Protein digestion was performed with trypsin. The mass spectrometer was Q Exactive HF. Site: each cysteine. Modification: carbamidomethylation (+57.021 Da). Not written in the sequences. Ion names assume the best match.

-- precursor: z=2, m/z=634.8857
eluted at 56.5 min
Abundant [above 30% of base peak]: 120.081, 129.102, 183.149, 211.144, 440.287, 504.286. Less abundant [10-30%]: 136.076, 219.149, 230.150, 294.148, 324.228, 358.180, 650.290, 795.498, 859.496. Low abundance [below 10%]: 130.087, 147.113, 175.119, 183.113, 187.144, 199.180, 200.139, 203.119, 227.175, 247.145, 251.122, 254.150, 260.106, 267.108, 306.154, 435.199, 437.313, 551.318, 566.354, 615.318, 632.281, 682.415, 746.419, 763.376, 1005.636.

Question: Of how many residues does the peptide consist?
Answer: Its length is 11 residues.

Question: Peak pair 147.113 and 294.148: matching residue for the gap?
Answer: The distance between the peaks is 147.035, which fits the residue mass of methionine (M) with oxidation, 147.035.

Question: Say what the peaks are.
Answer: 129.102 = y1-18; 130.087 = y1-17; 147.113 = y1; 183.113 = b2-17; 200.139 = b2; 230.150 = y2-64; 294.148 = y2; 440.287 = y4-64; 504.286 = y4; 615.318 = y5-18; 682.415 = y6-64; 746.419 = y6; 795.498 = y7-64; 859.496 = y7; 1005.636 = y9-64

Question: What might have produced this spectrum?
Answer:
* AKPILLEPIM(+15.99)K [0.99]

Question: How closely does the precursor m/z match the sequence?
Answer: Theory gives m/z 634.8860; the error is then -0.4 ppm.

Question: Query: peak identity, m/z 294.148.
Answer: Peak at m/z 294.148, assigned y2: the last 2 residues (MK), charge 1+.

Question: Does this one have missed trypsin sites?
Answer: Missed cleavages: none.

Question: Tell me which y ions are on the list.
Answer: y1, y2, y4, y6 and y7.